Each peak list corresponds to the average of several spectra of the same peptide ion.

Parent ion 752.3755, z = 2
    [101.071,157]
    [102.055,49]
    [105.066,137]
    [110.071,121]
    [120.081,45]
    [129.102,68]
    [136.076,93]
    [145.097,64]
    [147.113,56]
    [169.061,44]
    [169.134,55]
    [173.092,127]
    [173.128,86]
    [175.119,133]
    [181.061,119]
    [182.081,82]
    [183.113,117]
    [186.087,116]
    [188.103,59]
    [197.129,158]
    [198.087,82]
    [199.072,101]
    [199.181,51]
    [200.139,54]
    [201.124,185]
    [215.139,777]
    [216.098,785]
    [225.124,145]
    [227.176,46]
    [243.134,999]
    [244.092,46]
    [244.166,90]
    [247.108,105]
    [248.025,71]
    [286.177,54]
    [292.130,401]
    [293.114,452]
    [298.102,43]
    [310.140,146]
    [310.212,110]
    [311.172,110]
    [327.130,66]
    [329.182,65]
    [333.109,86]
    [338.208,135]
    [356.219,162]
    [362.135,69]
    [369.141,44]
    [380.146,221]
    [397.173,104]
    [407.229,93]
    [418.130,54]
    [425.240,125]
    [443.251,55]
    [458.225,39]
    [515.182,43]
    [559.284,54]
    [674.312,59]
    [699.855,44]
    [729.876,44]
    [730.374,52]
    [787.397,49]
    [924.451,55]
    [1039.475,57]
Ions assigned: 101.071 (Q immonium), 102.055 (E immonium), 129.102 (y1-H2O), 136.076 (Y immonium), 147.113 (y1), 169.061 (b2-H2O), 244.166 (y2), 298.102 (b3-H2O), 369.141 (b4-H2O), 559.284 (y10²⁺)
Candidates:
1) AN[Deamidated]EAYLQGQLGNPK [35%]
2) ANEAYLQGQLGN[Deamidated]PK [20%]
3) anything else [45%]
Localization is not certain.

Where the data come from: Source species: Escherichia coli. Tandem mass spectra were obtained by HCD.